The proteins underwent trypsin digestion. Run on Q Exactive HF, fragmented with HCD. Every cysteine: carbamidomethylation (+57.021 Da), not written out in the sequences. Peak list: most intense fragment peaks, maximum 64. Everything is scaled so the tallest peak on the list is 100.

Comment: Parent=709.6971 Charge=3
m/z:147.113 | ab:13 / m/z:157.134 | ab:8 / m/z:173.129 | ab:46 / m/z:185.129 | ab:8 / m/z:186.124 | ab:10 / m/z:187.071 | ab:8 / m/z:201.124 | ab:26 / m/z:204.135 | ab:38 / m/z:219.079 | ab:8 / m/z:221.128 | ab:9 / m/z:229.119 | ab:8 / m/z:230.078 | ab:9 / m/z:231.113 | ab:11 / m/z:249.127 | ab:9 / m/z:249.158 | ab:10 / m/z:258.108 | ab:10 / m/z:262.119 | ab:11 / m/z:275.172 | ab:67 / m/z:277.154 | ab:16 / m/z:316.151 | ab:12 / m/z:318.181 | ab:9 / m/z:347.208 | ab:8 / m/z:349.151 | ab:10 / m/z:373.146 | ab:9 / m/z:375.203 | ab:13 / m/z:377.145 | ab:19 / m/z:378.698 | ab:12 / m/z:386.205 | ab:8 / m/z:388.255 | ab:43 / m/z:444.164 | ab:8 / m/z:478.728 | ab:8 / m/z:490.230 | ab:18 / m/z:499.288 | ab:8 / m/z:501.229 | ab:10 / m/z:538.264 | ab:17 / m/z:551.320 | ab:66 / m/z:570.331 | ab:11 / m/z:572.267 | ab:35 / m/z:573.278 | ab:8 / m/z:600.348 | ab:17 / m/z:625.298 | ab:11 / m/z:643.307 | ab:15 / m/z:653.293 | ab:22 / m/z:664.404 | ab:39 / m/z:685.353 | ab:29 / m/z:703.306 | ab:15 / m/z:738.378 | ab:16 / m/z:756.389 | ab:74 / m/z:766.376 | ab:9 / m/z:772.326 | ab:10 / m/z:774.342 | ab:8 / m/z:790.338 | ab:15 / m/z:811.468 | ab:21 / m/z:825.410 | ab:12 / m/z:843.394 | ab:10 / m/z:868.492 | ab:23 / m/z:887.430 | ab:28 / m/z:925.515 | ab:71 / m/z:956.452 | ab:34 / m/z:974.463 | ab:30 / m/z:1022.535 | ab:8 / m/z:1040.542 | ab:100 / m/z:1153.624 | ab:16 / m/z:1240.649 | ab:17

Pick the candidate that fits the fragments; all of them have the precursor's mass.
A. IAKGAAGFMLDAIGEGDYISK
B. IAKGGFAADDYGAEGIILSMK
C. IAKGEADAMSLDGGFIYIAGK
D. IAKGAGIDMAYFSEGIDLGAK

Select C (IAKGEADAMSLDGGFIYIAGK). Matched b and y ions: 2 for A, 3 for B, 19 for C and 4 for D.

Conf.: very high
Peak labels: 147.113 (y1), 204.135 (y2), 275.172 (y3), 388.255 (y4), 551.320 (y5), 664.404 (y6), 811.468 (y7), 868.492 (y8), 925.515 (y9), 1040.542 (y10), 1153.624 (y11), 1240.649 (y12), 185.129 (b2), 499.288 (b5), 685.353 (b7), 756.389 (b8), 378.698 (b8 2+), 887.430 (b9), 974.463 (b10), 186.124 (y2-H2O), 1022.535 (y10-H2O), 277.154 (b6-NH3 2+), 738.378 (b8-H2O), 956.452 (b10-H2O), 478.728 (b10-H2O 2+), 157.134 (a2), 173.129 (int. SL-CO), 187.071 (int. GE), 201.124 (int. SL), 219.079 (int. MS), 229.119 (int. LD), 230.078 (int. DGG), 258.108 (int. GEA), 262.119 (int. GGF), 316.151 (int. SLD), 318.181 (int. GFI), 375.203 (int. GGFI), 377.145 (int. DGGF), 386.205 (int. AKGE)